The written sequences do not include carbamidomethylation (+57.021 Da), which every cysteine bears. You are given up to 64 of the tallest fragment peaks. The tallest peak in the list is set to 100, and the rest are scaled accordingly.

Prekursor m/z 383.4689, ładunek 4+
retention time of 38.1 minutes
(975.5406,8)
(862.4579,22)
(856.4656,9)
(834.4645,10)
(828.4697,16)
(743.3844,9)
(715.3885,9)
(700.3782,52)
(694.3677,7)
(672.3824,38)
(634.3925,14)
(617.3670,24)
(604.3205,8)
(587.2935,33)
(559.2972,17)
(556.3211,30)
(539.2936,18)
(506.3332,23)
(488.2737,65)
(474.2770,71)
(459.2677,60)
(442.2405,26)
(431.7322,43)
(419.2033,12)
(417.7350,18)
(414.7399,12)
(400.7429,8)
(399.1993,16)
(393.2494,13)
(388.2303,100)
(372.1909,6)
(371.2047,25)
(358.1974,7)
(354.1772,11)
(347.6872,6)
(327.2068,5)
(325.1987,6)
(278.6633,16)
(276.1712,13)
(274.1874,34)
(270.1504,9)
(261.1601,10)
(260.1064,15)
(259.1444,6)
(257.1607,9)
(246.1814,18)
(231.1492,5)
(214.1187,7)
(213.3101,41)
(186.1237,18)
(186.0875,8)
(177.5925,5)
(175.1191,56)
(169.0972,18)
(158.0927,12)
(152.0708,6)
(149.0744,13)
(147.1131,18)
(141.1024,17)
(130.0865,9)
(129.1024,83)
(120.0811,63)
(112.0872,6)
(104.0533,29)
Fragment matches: 175.1191 [y1] | 274.1874 [y2] | 388.2303 [y3] | 459.2677 [y4] | 556.3211 [y5] | 278.6633 [y5 2+] | 276.1712 [b2] | 694.3677 [b5] | 347.6872 [b5 2+] | 862.4579 [b7] | 431.7322 [b7 2+] | 975.5406 [b8] | 488.2737 [b8 2+] | 158.0927 [y1-NH3] | 257.1607 [y2-NH3] | 371.2047 [y3-NH3] | 442.2405 [y4-NH3] | 539.2936 [y5-NH3] | 270.1504 [y5-NH3 2+] | 259.1444 [b2-NH3] | 834.4645 [a7] | 141.1024 [PA-CO internal] | 169.0972 [PA internal] | 186.0875 [AN internal] | 186.1237 [NV-CO internal] | 214.1187 [NV internal] | 325.1987 [RPA internal] | 419.2033 [FDR internal] | 112.0872 [immonium R-NH3] | 120.0811 [immonium F]
First choice: FKFDRPALPANVR
ID confidence: 98%
PTMs: none
Calculated mass: 1529.8467 Da
Precursor mass error: -0.1 ppm
Explained intensity: 52%
Cleavages seen: 8 of 12
Protein: A-kinase anchor protein 11 (AKAP11, Q9UKA4)
Organism: Homo sapiens
Order not shown by the fragments: F1-K2, F3-R5, P6-A7

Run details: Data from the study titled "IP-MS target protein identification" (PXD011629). Experimental condition: material: SDS-PAGE gel band of immunoprecipitate; treatment: immunoprecipitation with monoclonal antibody; extract: antibody pull-down, in-gel digest. Digestion: trypsin. The fragmentation method was HCD.